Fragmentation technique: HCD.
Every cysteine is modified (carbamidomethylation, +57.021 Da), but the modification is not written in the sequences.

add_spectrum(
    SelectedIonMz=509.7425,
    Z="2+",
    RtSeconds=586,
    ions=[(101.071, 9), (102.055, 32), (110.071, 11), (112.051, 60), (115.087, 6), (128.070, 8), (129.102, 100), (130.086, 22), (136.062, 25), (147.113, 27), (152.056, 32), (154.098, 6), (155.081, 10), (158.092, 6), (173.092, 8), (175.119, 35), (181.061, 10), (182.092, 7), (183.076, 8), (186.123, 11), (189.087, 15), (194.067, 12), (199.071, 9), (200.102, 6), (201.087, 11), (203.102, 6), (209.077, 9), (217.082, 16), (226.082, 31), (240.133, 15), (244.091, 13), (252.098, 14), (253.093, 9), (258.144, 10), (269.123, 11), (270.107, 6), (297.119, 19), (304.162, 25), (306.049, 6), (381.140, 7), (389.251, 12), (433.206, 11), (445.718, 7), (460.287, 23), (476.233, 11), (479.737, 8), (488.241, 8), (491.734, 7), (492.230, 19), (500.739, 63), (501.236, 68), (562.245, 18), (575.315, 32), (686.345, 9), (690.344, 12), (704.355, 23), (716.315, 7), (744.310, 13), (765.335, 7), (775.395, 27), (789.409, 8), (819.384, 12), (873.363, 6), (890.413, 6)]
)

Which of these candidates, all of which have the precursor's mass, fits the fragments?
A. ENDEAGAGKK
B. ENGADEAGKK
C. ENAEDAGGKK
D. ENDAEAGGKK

Answer: C
Ion matches (b and y): 4 for A, 3 for B, 7 for C and 5 for D.

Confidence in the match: almost certain
Marked peaks:
  147.113 y1 +K
  389.251 y4 +GGK
  460.287 y5 +A
  575.315 y6 +D
  704.355 y7 +E
  775.395 y8 +A
  244.091 b2 +EN
  129.102 y1-H2O
  130.086 y1-NH3
  686.345 y7-H2O
  226.082 b2-H2O
  297.119 b3-H2O
  102.055 a1
  500.739 precursor-H2O++
  501.236 precursor-H2O++ iso1